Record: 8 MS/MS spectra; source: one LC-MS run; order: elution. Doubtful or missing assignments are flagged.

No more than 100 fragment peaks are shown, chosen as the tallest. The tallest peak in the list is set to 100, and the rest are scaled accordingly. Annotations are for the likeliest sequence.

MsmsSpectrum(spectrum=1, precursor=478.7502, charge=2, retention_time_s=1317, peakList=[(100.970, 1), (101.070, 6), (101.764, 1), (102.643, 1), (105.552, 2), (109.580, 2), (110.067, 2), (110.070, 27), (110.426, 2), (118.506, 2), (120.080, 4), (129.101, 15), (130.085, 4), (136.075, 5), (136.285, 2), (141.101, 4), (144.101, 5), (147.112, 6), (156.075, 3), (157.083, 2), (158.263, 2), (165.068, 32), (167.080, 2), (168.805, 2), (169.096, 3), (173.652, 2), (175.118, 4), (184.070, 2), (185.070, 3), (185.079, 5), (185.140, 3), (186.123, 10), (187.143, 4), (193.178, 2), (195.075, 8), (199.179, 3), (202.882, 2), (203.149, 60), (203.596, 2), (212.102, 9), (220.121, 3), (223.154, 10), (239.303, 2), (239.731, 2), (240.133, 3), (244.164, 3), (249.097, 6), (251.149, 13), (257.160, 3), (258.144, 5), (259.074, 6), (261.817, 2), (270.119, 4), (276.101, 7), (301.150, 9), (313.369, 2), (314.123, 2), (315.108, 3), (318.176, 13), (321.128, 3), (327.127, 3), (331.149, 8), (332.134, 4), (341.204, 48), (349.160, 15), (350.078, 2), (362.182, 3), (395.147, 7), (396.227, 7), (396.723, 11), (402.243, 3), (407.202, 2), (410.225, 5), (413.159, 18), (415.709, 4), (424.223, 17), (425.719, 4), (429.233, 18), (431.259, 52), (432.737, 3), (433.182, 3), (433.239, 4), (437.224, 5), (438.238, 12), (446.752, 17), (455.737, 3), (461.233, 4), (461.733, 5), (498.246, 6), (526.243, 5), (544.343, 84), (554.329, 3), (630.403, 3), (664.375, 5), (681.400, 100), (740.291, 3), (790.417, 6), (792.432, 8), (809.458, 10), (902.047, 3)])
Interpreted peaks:
y1: 203.149
y2: 318.176
y3: 431.259
y4: 544.343
y5: 681.400
y5++: 341.204
y6: 809.458
b2: 276.101
b3: 413.159
b4: 526.243
y1-H2O: 185.140
y1-NH3: 186.123
y2-NH3: 301.150
y5-NH3: 664.375
y6-NH3: 792.432
y6-H2O++: 396.227
y6-NH3++: 396.723
b2-CH4SO: 212.102
b2-NH3: 259.074
b3-CH4SO: 349.160
b3-H2O: 395.147
a4: 498.246
parent-CH4SO++: 446.752
int(HI-CO): 223.154
int(HI): 251.149
imm. Q: 101.070
imm. H: 110.070
Peptide candidates:
  M[Oxidation]QHIIDR[Dimethyl] (good)
Modifications: oxidation on M1 and dimethylation on R7; Theoretical neutral mass: 955.4909 Da; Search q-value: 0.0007

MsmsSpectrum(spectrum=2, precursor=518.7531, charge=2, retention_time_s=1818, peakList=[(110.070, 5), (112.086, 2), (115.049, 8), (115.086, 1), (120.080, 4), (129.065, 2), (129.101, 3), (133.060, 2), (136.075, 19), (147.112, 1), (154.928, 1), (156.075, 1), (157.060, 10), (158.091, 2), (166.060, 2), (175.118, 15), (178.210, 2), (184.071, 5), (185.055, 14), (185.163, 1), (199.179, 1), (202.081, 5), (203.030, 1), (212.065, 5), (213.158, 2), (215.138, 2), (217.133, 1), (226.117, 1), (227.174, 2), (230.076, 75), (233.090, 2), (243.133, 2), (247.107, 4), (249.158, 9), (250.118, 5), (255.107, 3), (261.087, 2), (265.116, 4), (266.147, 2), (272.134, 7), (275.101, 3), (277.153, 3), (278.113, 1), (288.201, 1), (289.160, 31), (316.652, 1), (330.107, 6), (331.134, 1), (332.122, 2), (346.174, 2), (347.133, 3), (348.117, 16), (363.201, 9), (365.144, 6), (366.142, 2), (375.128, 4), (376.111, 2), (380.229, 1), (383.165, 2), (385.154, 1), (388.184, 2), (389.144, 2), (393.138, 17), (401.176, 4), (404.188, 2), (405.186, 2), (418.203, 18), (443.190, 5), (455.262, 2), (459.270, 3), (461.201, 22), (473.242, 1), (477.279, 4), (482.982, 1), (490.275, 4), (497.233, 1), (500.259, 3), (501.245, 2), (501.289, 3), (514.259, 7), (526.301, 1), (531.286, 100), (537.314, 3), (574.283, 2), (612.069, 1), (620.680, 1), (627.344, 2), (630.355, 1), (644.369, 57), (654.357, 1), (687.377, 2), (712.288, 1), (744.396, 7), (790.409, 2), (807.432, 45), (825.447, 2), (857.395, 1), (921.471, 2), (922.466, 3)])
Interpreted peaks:
y1: 175.118
y2: 289.160
y3: 418.203
y4: 531.286
y4++: 266.147
y5: 644.369
y6: 807.432
y7: 921.471
b2: 230.076
b3: 393.138
y1-NH3: 158.091
y2-NH3: 272.134
y3-NH3: 401.176
y4-NH3: 514.259
y5-NH3: 627.344
y6-NH3: 790.409
b2-H2O: 212.065
b3-H2O: 375.128
b3-NH3: 376.111
a2: 202.081
a3: 365.144
int(IL-CO): 199.179
int(LE-CO): 215.138
int(IL): 227.174
int(LE): 243.133
int(YI-CO): 249.158
int(NY-CO): 250.118
int(YI): 277.153
int(NY): 278.113
imm. R-NH3: 112.086
imm. Y: 136.075
Peptide candidates:
  N[Deamidated]NYILENR (tentative)
  NN[Deamidated]YILENR (tentative)
The doubt is over which residue is modified.

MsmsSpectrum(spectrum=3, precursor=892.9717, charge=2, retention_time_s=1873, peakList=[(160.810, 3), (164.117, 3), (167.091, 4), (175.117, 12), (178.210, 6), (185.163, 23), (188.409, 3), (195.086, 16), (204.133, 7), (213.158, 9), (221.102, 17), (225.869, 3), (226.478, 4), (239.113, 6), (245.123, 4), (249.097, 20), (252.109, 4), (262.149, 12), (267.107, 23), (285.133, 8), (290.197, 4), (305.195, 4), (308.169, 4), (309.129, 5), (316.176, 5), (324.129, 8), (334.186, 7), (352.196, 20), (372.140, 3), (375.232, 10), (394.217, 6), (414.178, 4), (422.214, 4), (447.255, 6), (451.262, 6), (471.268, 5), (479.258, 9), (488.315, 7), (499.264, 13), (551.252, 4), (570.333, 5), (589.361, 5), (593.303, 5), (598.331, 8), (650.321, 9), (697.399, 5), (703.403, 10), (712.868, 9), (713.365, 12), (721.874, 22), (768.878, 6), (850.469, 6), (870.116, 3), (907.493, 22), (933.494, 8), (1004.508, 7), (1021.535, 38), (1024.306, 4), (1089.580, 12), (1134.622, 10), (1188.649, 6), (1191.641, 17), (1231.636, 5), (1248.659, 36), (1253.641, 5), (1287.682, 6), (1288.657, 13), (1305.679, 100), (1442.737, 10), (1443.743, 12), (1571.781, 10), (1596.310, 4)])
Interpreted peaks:
y1: 175.117
y2: 262.149
y3: 375.232
y4: 488.315
y5: 589.361
y6: 703.403
y7: 850.469
y8: 907.493
y9: 1021.535
y10: 1134.622
y11: 1191.641
y12: 1248.659
y13: 1305.679
y14: 1442.737
y14++: 721.874
y15: 1571.781
b2: 213.158
b4: 479.258
b6: 593.303
b7: 650.321
y2-NH3: 245.123
y9-NH3: 1004.508
y12-NH3: 1231.636
y13-H2O: 1287.682
y13-NH3: 1288.657
y14-H2O++: 712.868
y14-NH3++: 713.365
a2: 185.163
a4: 451.262
int(HG-CO): 167.091
int(HG): 195.086
int(EH-CO): 239.113
int(EH-H2O): 249.097
int(HGG): 252.109
int(EH): 267.107
int(HGGG): 309.129
int(EHG): 324.129
y14 iso1: 1443.743
Peptide candidates:
  VIEHGGGINGFNTIISR as its M+1 isotope (firm)
Modifications: none; Theoretical neutral mass: 1782.9377 Da; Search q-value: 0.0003

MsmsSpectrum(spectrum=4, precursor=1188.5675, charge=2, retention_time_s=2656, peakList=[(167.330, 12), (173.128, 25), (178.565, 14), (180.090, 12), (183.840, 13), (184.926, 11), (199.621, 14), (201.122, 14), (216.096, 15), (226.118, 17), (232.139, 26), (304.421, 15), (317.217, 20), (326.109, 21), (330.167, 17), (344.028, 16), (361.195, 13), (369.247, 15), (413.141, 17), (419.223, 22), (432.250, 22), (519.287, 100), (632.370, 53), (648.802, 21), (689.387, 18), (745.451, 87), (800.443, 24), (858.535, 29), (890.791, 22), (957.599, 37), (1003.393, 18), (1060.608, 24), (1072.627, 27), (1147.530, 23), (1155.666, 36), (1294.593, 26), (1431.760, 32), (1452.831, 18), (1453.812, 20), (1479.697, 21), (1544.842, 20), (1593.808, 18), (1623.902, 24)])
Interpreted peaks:
y2: 232.139
y4: 432.250
y5: 519.287
y6: 632.370
y7: 745.451
y8: 858.535
y9: 957.599
y10: 1072.627
y11-CH4SO: 1155.666
y14-CH4SO: 1452.831
y17-CH4SO: 1623.902
b5-NH3: 326.109
b6-NH3: 413.141
int(SL-CO): 173.128
int(SL): 201.122
Peptide candidates:
  GGGGNSGSN[Deamidated]GGGPSLM[Oxidation]DVILLSSLGR (fair)
  GGGGN[Deamidated]SGSNGGGPSLM[Oxidation]DVILLSSLGR (speculative)

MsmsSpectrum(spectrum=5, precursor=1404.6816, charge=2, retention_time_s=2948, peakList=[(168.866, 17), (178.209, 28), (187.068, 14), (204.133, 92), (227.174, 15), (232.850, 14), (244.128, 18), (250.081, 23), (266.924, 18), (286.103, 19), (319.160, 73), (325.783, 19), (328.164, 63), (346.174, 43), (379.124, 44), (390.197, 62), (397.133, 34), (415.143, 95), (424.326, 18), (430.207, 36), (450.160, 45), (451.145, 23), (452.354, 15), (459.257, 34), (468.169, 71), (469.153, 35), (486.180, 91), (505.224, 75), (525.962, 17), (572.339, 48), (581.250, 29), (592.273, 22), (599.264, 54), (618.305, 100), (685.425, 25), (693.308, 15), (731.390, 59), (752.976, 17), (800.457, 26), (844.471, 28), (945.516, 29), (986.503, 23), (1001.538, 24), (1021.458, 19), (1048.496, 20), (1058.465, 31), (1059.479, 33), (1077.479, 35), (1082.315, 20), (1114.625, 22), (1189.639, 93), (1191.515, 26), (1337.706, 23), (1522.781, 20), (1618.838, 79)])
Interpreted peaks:
y2: 204.133
y3: 319.160
y4: 390.197
y5: 505.224
y6: 618.305
y7: 731.390
y8: 844.471
y9: 945.516
y11: 1189.639
y16: 1618.838
b2: 286.103
b3: 415.143
b4: 486.180
b5: 599.264
b3-H2O: 397.133
b4-H2O: 468.169
b4-NH3: 469.153
b5-H2O: 581.250
b9-H2O: 1058.465
int(LL): 227.174
int(DK): 244.128
int(PFT-H2O): 328.164
int(PFT): 346.174
int(PGGAF): 430.207
int(PFTL): 459.257
int(PFTLL): 572.339
int(PFTLLL): 685.425
Peptide candidates:
  [Acetyl]-ENEALADKYNPGGAFPFTLLLDADGK (good)
Modifications: acetylation on the N-terminus; Theoretical neutral mass: 2807.3654 Da; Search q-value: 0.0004

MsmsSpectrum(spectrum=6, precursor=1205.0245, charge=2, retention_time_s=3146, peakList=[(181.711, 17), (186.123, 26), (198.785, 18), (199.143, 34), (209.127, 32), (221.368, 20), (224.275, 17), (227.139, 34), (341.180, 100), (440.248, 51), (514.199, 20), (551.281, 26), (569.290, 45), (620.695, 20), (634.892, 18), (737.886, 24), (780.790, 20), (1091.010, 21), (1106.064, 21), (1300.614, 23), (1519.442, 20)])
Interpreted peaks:
b2: 227.139
b3: 341.180
b4: 440.248
b5: 569.290
b2-H2O: 209.127
b5-H2O: 551.281
a2: 199.143
Peptide candidates:
  [Acetyl]-ALNVEWISNYFEM[Oxidation]EEADYK (speculative)
  [Acetyl]-ALNVEW[Oxidation]ISNYFEMEEADYK (speculative)
The doubt is over which residue is modified.

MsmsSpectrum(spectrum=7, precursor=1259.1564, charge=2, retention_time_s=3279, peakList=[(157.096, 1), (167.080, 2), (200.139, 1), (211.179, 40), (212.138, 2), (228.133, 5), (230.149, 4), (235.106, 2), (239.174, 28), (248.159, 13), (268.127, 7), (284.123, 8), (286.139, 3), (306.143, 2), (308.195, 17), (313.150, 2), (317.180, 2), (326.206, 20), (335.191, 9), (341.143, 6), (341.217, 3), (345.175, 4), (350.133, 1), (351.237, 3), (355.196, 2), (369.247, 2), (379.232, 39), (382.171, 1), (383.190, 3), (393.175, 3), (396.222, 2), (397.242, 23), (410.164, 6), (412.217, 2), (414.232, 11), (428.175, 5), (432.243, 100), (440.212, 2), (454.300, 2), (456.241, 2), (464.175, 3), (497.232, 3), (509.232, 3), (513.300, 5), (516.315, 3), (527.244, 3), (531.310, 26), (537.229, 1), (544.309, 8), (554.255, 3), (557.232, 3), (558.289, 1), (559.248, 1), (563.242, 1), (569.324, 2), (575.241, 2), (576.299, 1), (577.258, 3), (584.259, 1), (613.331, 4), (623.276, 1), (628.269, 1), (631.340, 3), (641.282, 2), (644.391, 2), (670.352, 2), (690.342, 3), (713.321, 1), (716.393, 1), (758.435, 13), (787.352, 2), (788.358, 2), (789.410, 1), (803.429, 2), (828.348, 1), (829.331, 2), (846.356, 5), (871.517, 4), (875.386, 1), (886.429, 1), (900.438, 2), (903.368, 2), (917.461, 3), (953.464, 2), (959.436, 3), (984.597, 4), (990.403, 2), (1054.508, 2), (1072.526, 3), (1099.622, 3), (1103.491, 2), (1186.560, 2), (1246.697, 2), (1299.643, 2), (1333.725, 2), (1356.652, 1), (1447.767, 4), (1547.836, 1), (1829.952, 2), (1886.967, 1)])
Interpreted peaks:
y2: 248.159
y3: 335.191
y4: 432.243
y5: 531.310
y6: 644.391
y7: 758.435
y8: 871.517
y9: 984.597
y10: 1099.622
y11: 1246.697
y12: 1333.725
y13: 1447.767
y17: 1829.952
y18: 1886.967
b2: 239.174
b3: 326.206
b4: 397.242
b5: 544.309
b6: 631.340
y2-H2O: 230.149
y3-H2O: 317.180
y4-H2O: 414.232
y5-H2O: 513.300
b3-H2O: 308.195
b4-H2O: 379.232
b6-H2O: 613.331
b7-H2O: 670.352
b10-H2O: 953.464
a2: 211.179
a4: 369.247
a5: 516.315
int(IN-CO): 200.139
int(IN): 228.133
int(FS): 235.106
int(PAD): 284.123
int(ADV): 286.139
int(SAF): 306.143
int(SGPA): 313.150
int(GPAD): 341.143
int(LIN): 341.217
int(SFD): 350.133
int(PADV): 383.190
int(SAFS): 393.175
int(LINI): 454.300
int(DLIN): 456.241
int(NSFD): 464.175
int(PADVN): 497.232
int(PADVNS): 584.259
Peptide candidates:
  [Delta:H(2)C(2)]-VISAFSGPADVNSFDLINIVPSTK (good)
Modifications: an acetaldehyde adduct on the N-terminus; Theoretical neutral mass: 2516.3163 Da; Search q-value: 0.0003

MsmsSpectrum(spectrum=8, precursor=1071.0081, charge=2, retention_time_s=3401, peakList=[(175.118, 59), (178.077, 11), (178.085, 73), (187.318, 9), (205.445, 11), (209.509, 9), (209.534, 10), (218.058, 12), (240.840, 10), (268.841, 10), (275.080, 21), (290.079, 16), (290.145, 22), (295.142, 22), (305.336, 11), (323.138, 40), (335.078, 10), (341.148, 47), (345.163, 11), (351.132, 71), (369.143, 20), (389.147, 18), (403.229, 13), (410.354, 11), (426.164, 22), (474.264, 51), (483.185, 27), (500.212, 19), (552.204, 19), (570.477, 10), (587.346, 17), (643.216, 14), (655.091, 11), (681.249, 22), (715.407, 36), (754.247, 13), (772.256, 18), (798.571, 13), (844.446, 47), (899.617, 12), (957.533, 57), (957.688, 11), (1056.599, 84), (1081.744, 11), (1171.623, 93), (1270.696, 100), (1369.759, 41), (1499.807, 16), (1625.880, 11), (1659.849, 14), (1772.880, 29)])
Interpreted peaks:
y1: 175.118
y2: 290.145
y3: 403.229
y4: 474.264
y5: 587.346
y6: 715.407
y7: 844.446
y8: 957.533
y9: 1056.599
y10: 1171.623
y11: 1270.696
y12: 1369.759
y16: 1772.880
b2: 369.143
b3: 426.164
b4: 483.185
b5: 643.216
b6: 772.256
b2-H2O: 351.132
b6-H2O: 754.247
a1: 178.085
a2: 341.148
int(GC[Carbamidomethyl]): 218.058
int(GGC[Carbamidomethyl]): 275.080
int(C[Carbamidomethyl]E): 290.079
int(C[Carbamidomethyl]EV): 389.147
Peptide candidates:
  [Acetyl]-YYGGC[Carbamidomethyl]EVVDVIEQIAIDR (good)
Modifications: acetylation on the N-terminus and carbamidomethylation on C5; Theoretical neutral mass: 2140.0147 Da; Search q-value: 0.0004

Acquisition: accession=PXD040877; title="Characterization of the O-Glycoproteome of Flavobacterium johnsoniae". The sample is from Flavobacterium johnsoniae UW101. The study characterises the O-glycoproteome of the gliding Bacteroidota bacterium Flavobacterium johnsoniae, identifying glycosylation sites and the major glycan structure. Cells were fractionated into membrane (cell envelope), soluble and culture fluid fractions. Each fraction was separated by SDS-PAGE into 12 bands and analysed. Conditions of this sample: strain: UW101; material: soluble fraction; extract: SDS-PAGE gel bands, trypsin digest. Proteolysis was carried out with trypsin. MS used: Orbitrap Fusion Lumos.